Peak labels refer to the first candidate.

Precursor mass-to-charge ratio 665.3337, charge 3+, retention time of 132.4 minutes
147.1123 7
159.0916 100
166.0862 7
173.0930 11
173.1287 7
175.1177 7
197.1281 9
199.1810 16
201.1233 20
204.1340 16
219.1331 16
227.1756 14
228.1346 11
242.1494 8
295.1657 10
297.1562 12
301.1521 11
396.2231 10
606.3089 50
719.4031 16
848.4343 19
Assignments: [(147.1123, "y1+"), (204.1340, "y2+"), (606.3089, "y6+"), (848.4343, "y8+"), (228.1346, "b2+"), (297.1562, "b3-H2O+"), (396.2231, "b4-H2O+"), (173.1287, "int. IS-CO"), (201.1233, "int. IS"), (301.1521, "int. NSV"), (159.0916, "Imm-W")]
Best match: LNSVVNDFWAEISESVGK 0.90
Mods: none
Chemical formula: C89H136N22O30
Precursor mass error: -0.0 ppm
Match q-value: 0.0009
Source protein: 26S proteasome non-ATPase regulatory subunit 1 (psmd1, F1QK93)
Location: 27-44
Protein's organism: Danio rerio
Observed mass: 1992.979 Da

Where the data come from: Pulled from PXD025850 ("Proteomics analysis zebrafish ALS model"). Sample source (organism): Danio rerio. Enzymatic digestion was performed using trypsin. Data were collected on Q Exactive.